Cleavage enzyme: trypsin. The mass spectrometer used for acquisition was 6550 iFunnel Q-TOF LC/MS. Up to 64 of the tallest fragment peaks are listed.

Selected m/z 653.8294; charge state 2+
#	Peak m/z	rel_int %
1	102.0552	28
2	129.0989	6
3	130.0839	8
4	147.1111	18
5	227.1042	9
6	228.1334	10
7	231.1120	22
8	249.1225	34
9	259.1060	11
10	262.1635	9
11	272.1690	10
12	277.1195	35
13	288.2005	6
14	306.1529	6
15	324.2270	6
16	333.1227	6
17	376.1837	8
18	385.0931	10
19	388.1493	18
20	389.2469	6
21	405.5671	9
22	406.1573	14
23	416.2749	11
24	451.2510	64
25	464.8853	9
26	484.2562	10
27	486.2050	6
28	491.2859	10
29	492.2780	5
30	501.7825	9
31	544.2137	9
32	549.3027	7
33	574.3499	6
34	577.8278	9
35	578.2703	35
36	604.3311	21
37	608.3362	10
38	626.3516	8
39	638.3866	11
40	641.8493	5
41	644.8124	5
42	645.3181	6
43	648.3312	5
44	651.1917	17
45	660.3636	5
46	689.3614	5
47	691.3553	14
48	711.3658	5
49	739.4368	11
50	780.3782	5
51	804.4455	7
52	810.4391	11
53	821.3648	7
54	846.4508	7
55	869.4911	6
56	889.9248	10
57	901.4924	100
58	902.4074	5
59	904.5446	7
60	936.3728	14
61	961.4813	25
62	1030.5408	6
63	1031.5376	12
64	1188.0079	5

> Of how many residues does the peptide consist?
10 residues.

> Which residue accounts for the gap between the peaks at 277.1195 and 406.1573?
The two peaks differ by 129.0378; this matches glutamate (E), residue mass 129.0426.

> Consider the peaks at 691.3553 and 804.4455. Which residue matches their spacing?
The gap comes to 113.0902. The residue that fits is leucine or isoleucine (L/I), residue mass 113.0841.

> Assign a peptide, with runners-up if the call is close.
EFEPLLNWMK (prob. 0.99)

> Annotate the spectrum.
102.0552	a1
130.0839	y1-NH3
147.1111	y1
228.1334	LN internal
249.1225	a2
259.1060	b2-H2O
277.1195	b2
324.2270	PLL internal
388.1493	b3-H2O
406.1573	b3
451.2510	y7++
578.2703	y4
644.8124	prec-H2O++
645.3181	prec-NH3++
691.3553	y5
711.3658	b6-H2O
804.4455	y6
901.4924	y7
1030.5408	y8
Apparently also in the isolation window: EKAPSIIFIDELDAIGTK [z=3] - y6 604.3311, b6 626.3516, b7 739.4368, y8 846.4508, y9 961.4813